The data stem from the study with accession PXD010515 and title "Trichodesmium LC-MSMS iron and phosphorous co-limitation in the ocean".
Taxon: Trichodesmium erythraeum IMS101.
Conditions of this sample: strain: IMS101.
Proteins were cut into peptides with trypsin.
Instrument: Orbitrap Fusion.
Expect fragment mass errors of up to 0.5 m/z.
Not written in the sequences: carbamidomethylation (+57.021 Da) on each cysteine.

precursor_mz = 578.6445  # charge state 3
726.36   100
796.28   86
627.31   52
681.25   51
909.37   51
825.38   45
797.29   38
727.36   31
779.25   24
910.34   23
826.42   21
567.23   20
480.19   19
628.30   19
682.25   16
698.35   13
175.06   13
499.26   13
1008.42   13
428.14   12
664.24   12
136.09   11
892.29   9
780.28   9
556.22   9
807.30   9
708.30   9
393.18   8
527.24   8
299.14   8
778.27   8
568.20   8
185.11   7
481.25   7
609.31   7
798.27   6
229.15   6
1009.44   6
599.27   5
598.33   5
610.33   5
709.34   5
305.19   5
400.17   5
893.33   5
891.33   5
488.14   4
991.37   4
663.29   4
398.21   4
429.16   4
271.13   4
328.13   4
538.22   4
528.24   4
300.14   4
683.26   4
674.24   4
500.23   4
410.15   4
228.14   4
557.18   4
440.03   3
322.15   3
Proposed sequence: KAVEAGAVVIDNSSAFR (99%)
Calculated mass: 1732.9108 Da
Share of listed intensity explained: 84%
Organism: Trichodesmium erythraeum
Precursor neutral mass: 1732.912 Da
Residues the ladder does not order: K1-V3
Marked peaks:
726.36   100 b8
796.28   86 y7
627.31   52 b7
681.25   51 y6
909.37   51 y8
825.38   45 b9
797.29   38 y7 13C
727.36   31 b8 13C
779.25   24 y7-NH3
910.34   23 y8 13C
826.42   21 b9 13C
567.23   20 y5
480.19   19 y4
628.30   19 b7 13C
682.25   16 y6 13C
698.35   13 ?
175.06   13 y1
499.26   13 b5
1008.42   13 y9
428.14   12 b4
664.24   12 y6-NH3
136.09   11 ?
892.29   9 ?
780.28   9 ?
556.22   9 b6
807.30   9 ?
708.30   9 b8-H2O
393.18   8 y3
527.24   8 b11²⁺
299.14   8 b3
778.27   8 y7-H2O
568.20   8 y5 13C
185.11   7 ?
481.25   7 ?
609.31   7 ?
798.27   6 ?
229.15   6 ?
1009.44   6 y9 13C
599.27   5 a7
598.33   5 ?
610.33   5 ?
709.34   5 ?
305.19   5 ?
400.17   5 a4
893.33   5 ?
891.33   5 y8-H2O
488.14   4 ?
991.37   4 y9-NH3
663.29   4 y6-H2O
398.21   4 ?
429.16   4 b4 13C
271.13   4 a3
328.13   4 ?
538.22   4 b6-H2O
528.24   4 ?
300.14   4 ?
683.26   4 ?
674.24   4 ?
500.23   4 b5 13C
410.15   4 b4-H2O
228.14   4 ?
557.18   4 b6 13C
440.03   3 ?
322.15   3 y2